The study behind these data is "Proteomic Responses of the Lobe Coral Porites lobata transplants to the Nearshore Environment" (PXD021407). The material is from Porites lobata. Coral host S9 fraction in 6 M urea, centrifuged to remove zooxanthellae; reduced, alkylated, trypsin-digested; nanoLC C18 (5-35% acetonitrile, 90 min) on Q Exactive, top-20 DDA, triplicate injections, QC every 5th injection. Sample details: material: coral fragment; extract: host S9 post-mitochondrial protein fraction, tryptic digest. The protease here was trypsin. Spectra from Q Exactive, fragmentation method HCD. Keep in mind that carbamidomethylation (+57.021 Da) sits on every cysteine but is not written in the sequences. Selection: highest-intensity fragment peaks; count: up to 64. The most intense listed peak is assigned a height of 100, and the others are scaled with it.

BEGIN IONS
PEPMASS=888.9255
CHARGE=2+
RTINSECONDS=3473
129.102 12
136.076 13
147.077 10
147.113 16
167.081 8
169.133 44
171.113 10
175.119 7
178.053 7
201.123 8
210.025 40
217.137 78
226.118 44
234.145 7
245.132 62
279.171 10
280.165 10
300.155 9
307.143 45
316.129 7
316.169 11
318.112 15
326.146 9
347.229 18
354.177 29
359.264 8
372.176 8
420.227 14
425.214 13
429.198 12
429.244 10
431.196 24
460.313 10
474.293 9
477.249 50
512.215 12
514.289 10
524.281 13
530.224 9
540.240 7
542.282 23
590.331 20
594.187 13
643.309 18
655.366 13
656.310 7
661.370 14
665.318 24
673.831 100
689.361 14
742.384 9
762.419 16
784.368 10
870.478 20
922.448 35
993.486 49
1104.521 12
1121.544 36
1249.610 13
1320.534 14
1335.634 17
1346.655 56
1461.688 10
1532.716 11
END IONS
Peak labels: [(129.10, "y1-H2O+"), (147.11, "y1+"), (171.11, "int. LG"), (217.14, "a2+"), (226.12, "int. PQ"), (245.13, "b2+"), (307.14, "y2+"), (316.17, "b3+"), (318.11, "int. MAD"), (354.18, "int. PQQ"), (420.23, "y3+"), (425.21, "int. PQQA"), (431.20, "b4+"), (477.25, "y4+"), (590.33, "y5+"), (656.31, "b6+"), (661.37, "y6+"), (665.32, "y12-NH3++"), (673.83, "y12++"), (762.42, "y7+"), (784.37, "b7+"), (922.45, "y8+"), (993.49, "y9+"), (1104.52, "y10-NH3+"), (1121.54, "y10+"), (1249.61, "y11+"), (1346.66, "y12+"), (1461.69, "y13+"), (1532.72, "y14+")]
Matches: {"LMADPQQACTALGLCK": "99%"}
PTMs: only the fixed ones; Molecular formula: C73H125N21O24S3; Calculated monoisotopic mass: 1775.8368 Da; Mass error: -0.2 ppm; Explained intensity: 64%; From protein: Prosaposin (PLOB_00025378, A0ABN8MRT2); Residues: 117-132; Protein's organism: Porites lobata; Specificity: one end was not made by the enzyme